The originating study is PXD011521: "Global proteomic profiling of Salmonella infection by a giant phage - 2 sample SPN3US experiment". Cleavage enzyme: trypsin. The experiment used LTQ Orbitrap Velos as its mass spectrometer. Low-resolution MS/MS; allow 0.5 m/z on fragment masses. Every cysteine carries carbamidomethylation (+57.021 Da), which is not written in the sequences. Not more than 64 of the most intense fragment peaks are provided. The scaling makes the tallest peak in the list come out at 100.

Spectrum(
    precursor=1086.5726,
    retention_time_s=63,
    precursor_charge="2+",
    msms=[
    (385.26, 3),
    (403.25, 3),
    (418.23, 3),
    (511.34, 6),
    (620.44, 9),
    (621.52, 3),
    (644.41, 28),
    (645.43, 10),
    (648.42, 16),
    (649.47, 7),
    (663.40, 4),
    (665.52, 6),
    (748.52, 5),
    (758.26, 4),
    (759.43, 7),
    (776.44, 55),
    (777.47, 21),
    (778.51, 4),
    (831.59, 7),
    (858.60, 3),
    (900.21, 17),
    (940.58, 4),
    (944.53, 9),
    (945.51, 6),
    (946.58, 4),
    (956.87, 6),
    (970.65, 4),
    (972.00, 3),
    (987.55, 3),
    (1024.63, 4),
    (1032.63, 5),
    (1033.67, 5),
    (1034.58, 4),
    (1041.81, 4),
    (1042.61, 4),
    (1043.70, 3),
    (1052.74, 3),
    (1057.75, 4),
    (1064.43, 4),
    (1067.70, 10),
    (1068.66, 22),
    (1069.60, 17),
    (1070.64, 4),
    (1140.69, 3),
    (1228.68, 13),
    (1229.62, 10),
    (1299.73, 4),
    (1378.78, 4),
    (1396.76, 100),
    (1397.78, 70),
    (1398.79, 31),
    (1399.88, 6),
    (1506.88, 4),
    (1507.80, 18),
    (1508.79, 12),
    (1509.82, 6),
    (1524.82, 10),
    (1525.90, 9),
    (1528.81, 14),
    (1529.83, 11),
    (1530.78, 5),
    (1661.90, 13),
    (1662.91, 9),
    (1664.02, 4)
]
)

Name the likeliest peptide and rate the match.
LFIHHQPAPVSSVDLLGEGR
Estimated confidence: 99%

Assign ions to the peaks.
418.23 y4 | 511.34 b4 | 620.44 a5 | 644.41 y6 | 645.43 y6 M+1 | 648.42 b5 | 649.47 b5 M+1 | 748.52 a6 | 776.44 b6 | 777.47 b6 M+1 | 831.59 y16++ | 858.60 y8 | 900.21 y17++ | 944.53 b8 | 945.51 y9 | 946.58 y9 M+1 | 1024.63 b9-NH3 | 1032.63 y10 | 1140.69 b10 | 1228.68 y12 | 1229.62 y12 M+1 | 1299.73 y13 | 1378.78 y14-H2O | 1396.76 y14 | 1397.78 y14 M+1 | 1506.88 y15-H2O | 1507.80 y15-NH3 | 1508.79 y15-NH3 M+1 | 1524.82 y15 | 1525.90 y15 M+1 | 1528.81 b14 | 1529.83 b14 M+1 | 1661.90 y16 | 1662.91 y16 M+1

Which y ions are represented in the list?
y4, y6, y8, y9, y10, y12, y13, y14, y15, y16 and y17.